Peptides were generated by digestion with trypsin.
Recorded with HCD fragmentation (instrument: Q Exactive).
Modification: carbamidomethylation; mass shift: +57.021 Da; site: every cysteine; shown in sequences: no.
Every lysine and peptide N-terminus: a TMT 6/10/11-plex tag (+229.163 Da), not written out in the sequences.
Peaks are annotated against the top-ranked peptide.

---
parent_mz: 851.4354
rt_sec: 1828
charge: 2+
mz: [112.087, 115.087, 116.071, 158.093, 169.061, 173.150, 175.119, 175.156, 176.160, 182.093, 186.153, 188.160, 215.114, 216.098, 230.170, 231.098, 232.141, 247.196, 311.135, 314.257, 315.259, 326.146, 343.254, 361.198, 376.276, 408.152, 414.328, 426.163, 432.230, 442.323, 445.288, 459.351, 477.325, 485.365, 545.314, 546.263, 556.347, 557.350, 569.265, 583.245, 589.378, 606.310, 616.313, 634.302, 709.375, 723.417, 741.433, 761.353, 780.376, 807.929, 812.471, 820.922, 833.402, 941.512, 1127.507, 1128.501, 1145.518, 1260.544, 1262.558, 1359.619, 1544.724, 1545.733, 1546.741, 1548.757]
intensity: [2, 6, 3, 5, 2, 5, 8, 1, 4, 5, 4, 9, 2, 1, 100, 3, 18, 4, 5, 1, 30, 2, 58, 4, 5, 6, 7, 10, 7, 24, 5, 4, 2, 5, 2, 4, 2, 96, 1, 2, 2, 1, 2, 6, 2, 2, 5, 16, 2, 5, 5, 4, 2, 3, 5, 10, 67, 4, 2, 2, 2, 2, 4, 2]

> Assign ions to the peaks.
175.119 y1, 232.141 y2, 546.263 y5, 761.353 y7, 1145.518 y11, 1260.544 y12, 1359.619 y13, 343.254 b1, 442.323 b2, 557.350 b3, 741.433 b5, 812.471 b6, 941.512 b7, 158.093 y1-17, 215.114 y2-17, 1127.507 y11-18, 1128.501 y11-17, 723.417 b5-18, 315.259 a1, 414.328 a2, 216.098 int. SQ, 112.087 R-17 immonium, 230.170 cleaved tag

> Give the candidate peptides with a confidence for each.
LVDPSAESQGQEGR (0.99)

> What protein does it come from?
Isoform 3 of Titin (Ttn, A2ASS6-3), residues 5258 to 5271; number of other genes with the same peptide: 1.

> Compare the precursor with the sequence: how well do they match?
The error is +1.8 ppm relative to the theoretical m/z of 851.4339.

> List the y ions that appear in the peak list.
y1, y2, y5, y7, y11, y12 and y13.

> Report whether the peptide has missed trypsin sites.
No missed cleavages.